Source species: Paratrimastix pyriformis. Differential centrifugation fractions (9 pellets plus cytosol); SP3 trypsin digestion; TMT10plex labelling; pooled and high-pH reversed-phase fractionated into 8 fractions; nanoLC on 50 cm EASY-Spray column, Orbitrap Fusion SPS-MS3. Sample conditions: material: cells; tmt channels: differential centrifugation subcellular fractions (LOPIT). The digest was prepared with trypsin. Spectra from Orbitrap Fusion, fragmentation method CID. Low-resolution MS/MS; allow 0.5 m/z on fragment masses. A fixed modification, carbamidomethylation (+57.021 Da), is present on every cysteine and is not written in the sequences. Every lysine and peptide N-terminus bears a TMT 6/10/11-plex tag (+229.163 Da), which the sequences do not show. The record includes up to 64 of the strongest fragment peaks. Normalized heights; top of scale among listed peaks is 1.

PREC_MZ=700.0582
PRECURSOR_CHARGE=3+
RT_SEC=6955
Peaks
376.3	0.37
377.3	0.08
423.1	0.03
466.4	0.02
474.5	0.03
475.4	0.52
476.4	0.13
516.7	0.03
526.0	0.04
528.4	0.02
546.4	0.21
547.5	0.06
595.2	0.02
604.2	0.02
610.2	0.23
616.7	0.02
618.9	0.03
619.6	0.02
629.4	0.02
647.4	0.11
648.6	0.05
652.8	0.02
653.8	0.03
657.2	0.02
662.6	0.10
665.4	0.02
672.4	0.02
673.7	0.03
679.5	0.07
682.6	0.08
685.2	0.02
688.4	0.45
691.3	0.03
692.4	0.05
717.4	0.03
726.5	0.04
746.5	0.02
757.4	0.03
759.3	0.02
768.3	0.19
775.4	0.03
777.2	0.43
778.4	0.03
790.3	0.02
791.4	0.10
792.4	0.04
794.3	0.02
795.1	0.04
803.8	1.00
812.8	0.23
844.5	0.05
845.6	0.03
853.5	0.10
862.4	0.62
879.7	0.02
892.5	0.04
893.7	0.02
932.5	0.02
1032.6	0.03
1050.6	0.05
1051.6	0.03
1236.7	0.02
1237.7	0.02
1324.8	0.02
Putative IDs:
#1 ADYIVTGTWSQTAVK 0.99
Mods: only the fixed ones
Calculated mass: 2097.1512 Da
Error: +0.7 ppm
From protein: Phosphoserine aminotransferase (PAPYR_1542, A0ABQ8URU9)
Ions assigned: y6 (862.4) | y2 (475.4) | b12++ (777.2) | y1 (376.3) | b13++ (812.8) | y3 (546.4) | b12-H2O++ or b12-NH3++ (768.3) | y2 13C (476.4) | y4 (647.4) | b5 (791.4) | b10++ (662.6) | y1 13C (377.3) | y3 13C (547.5) | y4 13C (648.6) | y6-H2O (844.5) | b4 (692.4) | b8 (1050.6) | b8++ (526.0) | b11++ (726.5) | b6 (892.5) | b5 13C (792.4) | b8 13C (1051.6) | b9++ (618.9) | y6-H2O 13C (845.6) | b11-H2O++ (717.4) | b8-H2O (1032.6) | y5-H2O (757.4) | y3-H2O (528.4) | b7-H2O++ (466.4) | y4-H2O (629.4) | b6 13C (893.7) | b9 (1236.7)